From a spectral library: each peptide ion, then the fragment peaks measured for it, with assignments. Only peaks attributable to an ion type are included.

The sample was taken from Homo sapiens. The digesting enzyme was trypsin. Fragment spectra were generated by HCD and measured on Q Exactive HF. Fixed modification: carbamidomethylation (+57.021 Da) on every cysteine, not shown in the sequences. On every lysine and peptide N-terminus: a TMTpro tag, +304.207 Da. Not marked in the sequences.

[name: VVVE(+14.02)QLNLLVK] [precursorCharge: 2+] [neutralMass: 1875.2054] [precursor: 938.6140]
质荷比 | 相对强度 | 归属
228.134 | 10.69 | internal LN
305.215 | 30.81 | cleaved tag
341.218 | 6.73 | internal LNL
376.289 | 32.20 | a1
404.283 | 86.45 | b1
451.321 | 100.00 | y1
503.352 | 68.27 | b2
550.389 | 44.76 | y2
574.425 | 4.39 | a3
602.421 | 54.88 | b3
663.474 | 28.75 | y3
745.479 | 32.60 | b4
776.557 | 11.65 | y4
845.541 | 5.52 | a5
873.538 | 40.69 | b5
890.602 | 19.04 | y5
986.621 | 23.63 | b6
1003.691 | 9.13 | y6
1072.668 | 6.05 | a7
1100.666 | 23.71 | b7
1131.739 | 6.58 | y7
1213.746 | 21.41 | b8
1274.801 | 10.28 | y8
1326.830 | 13.08 | b9
1373.870 | 6.65 | y9
1425.898 | 6.72 | b10
1472.934 | 6.93 | y10
END
Confidence: fairly confident

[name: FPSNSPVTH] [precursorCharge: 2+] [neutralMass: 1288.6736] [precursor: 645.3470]
质荷比 | 相对强度 | 归属
110.072 | 58.11 | H immonium
120.081 | 2.51 | F immonium
156.077 | 100.00 | y1
169.134 | 7.20 | internal PV-CO
185.092 | 2.62 | internal PS
197.129 | 6.33 | internal PV
201.124 | 2.55 | internal VT
239.114 | 26.00 | y2-H2O
257.125 | 45.02 | y2
280.166 | 2.46 | internal PVT-H2O
281.124 | 2.50 | internal PSN-H2O
298.176 | 6.20 | internal PVT
299.135 | 3.29 | internal PSN
305.215 | 14.72 | cleaved tag
386.167 | 6.92 | internal PSNS
424.288 | 13.11 | a1
435.234 | 2.23 | y4-H2O
452.283 | 63.57 | b1
453.246 | 12.57 | y4
483.221 | 2.19 | internal PSNSP
540.278 | 3.17 | y5
582.288 | 2.72 | internal PSNSPV
618.358 | 3.49 | b3-H2O
636.370 | 9.22 | b3
750.412 | 15.50 | b4
809.450 | 6.45 | a5
819.433 | 13.78 | b5-H2O
837.444 | 28.91 | b5
838.414 | 7.09 | y8
1005.572 | 4.70 | a7
1033.565 | 7.86 | b7
1134.613 | 4.08 | b8
END
Confidence: confident

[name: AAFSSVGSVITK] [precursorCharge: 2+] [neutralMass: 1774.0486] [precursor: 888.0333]
质荷比 | 相对强度 | 归属
305.215 | 35.66 | cleaved tag
348.257 | 24.85 | a1
376.252 | 98.89 | b1
419.294 | 8.42 | a2
447.289 | 78.17 | b2
451.321 | 83.69 | y1
534.358 | 3.23 | y2-H2O
552.369 | 100.00 | y2
566.364 | 16.89 | a3
594.358 | 58.43 | b3
647.444 | 3.54 | y3-H2O
653.396 | 5.10 | a4
663.380 | 4.13 | b4-H2O
665.453 | 78.17 | y3
681.390 | 41.65 | b4
740.428 | 10.10 | a5
750.412 | 26.90 | b5-H2O
764.521 | 22.84 | y4
768.423 | 50.00 | b5
839.497 | 13.84 | a6
849.480 | 26.67 | b6-H2O
851.554 | 17.89 | y5
867.491 | 38.98 | b6
879.026 | 8.73 | parent-H2O++
890.565 | 3.82 | y6-H2O
908.575 | 73.89 | y6
924.514 | 27.40 | b7
983.552 | 8.15 | a8
993.535 | 21.24 | b8-H2O
1007.643 | 19.75 | y7
1011.545 | 49.70 | b8
1082.621 | 9.59 | a9
1092.603 | 37.86 | b9-H2O
1094.678 | 18.91 | y8
1110.613 | 34.50 | b9
1181.709 | 25.00 | y9
1223.698 | 33.33 | b10
1324.741 | 13.11 | b11
1328.776 | 11.35 | y10
1399.816 | 14.38 | y11
END
Confidence: confident

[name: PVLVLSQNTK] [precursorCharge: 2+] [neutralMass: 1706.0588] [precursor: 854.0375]
质荷比 | 相对强度 | 归属
305.215 | 48.02 | cleaved tag
374.273 | 5.20 | a1
451.321 | 51.36 | y1
473.342 | 34.82 | a2
501.337 | 82.94 | b2
552.370 | 28.03 | y2
586.426 | 13.08 | a3
614.421 | 100.00 | b3
666.412 | 31.86 | y3
685.494 | 10.13 | a4
713.490 | 90.25 | b4
777.448 | 6.06 | y4-NH3
794.471 | 17.93 | y4
798.585 | 5.46 | a5
826.575 | 44.88 | b5
845.030 | 3.93 | parent-H2O++
845.529 | 8.27 | parent-NH3++
864.485 | 4.46 | y5-NH3
881.503 | 56.02 | y5
895.597 | 4.24 | b6-H2O
913.607 | 11.47 | b6
976.574 | 4.97 | y6-H2O
994.588 | 45.89 | y6
1023.659 | 7.19 | b7-H2O
1041.663 | 8.49 | b7
1093.657 | 19.69 | y7
1155.710 | 6.83 | b8
1206.742 | 15.36 | y8
1256.765 | 4.48 | b9
END
Confidence: confident